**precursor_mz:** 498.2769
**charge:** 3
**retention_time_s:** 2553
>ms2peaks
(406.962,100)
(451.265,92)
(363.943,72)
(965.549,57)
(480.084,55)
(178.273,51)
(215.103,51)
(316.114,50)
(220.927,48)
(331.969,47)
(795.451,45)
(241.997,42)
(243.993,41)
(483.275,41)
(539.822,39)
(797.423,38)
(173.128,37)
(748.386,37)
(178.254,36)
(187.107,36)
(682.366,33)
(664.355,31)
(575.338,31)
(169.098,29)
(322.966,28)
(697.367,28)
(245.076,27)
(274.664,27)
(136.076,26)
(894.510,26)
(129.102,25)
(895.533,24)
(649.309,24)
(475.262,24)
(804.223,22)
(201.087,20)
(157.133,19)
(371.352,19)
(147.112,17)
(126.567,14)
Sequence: VDEAIAVLQAHQAK (99%)
Elemental formula: C65H109N19O21 | Precursor mass error: +2.9 ppm | Share of listed intensity explained: 32% | Cleavages seen: 10 of 13 | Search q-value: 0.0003 | Taxon: Mus musculus
What each peak is: y1 (147.112) | y4 (483.275) | y6 (682.366) | y7 (795.451) | y8 (894.510) | y9 (965.549) | y10²⁺ (539.822) | y11²⁺ (575.338) | y13²⁺ (697.367) | b2 (215.103) | y1-H2O (129.102) | a2 (187.107) | internal-DEA (316.114)

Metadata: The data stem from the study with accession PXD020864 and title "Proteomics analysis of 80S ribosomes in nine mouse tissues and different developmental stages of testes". This one is from Mus musculus. The enzyme used for digestion was trypsin. Instrument used: Orbitrap Fusion Lumos. Fragmentation used: HCD.